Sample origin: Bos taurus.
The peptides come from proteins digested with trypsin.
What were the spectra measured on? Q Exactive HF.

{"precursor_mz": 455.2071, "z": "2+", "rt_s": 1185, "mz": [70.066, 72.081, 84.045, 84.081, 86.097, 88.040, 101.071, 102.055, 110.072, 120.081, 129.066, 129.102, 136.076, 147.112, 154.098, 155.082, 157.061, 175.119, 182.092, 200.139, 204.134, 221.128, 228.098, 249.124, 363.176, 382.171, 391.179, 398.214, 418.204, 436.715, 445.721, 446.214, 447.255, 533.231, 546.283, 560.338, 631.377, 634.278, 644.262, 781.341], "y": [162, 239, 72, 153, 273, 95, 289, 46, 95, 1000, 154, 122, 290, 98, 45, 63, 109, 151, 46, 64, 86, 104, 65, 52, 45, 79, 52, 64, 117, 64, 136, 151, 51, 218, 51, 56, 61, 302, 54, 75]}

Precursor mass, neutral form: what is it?
The expression (m/z − 1.00728) × 2 evaluates to 908.400 Da.

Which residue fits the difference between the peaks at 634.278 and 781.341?
The peaks are 147.063 apart, matching phenylalanine (F) with residue mass 147.068.

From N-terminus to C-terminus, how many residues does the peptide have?
Length: 8 residues.

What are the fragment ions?
175.119 (y1 +R), 418.204 (y3 +NE), 533.231 (y4 +D), 634.278 (y5 +T), 781.341 (y6 +F), 391.179 (y6++), 129.066 (b2 +GA), 382.171 (y6-H2O++), 101.071 (a2), 221.128 (FT-CO internal), 249.124 (FT internal), 84.045 (Imm-E-H2O), 88.040 (Imm-D), 102.055 (Imm-E), 120.081 (Imm-F)

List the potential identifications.
GAFTDNER, 99%

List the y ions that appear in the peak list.
y1, y3, y4, y5 and y6.